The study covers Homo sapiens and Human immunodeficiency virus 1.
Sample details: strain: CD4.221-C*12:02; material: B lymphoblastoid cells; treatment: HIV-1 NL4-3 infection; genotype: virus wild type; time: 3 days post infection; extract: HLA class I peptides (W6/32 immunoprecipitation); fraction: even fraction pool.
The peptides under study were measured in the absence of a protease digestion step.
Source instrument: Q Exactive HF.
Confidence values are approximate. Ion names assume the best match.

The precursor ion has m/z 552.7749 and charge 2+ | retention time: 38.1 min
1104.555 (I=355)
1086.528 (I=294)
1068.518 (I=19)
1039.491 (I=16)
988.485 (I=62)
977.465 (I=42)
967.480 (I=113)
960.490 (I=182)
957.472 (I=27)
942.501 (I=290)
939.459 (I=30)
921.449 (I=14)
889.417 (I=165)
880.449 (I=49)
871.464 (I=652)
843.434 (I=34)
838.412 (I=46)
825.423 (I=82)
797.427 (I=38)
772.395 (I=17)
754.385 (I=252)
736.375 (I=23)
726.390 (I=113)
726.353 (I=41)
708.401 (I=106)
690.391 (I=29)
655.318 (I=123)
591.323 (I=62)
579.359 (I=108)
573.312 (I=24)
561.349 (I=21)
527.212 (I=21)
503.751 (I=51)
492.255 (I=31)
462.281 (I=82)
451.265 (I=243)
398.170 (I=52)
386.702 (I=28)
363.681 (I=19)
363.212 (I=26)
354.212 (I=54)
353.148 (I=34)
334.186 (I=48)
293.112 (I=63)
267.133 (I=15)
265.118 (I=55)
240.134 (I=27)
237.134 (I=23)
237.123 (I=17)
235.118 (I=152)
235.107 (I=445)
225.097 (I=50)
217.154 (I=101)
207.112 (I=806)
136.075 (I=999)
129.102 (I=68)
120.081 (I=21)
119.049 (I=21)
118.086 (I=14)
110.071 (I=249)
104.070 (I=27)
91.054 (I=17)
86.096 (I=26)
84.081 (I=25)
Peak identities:
y(2) +TF	267.133
y(7)	880.449
y(8) +S	967.480
b(2) +HS	225.097
b(7)	838.412
b(8) +T	939.459
b(8)-H2O	921.449
L/I immonium	86.096
H immonium	110.071
F immonium	120.081
Proposed sequence: HSQDRLTTF [90%]
Molecular formula: C47H73N15O16
Theoretical neutral mass: 1103.5360 Da
Mass error: -0.7 ppm
Share of listed intensity explained: 8%
Backbone bonds with an ion: 4 of 8
Precursor neutral mass: 1103.535 Da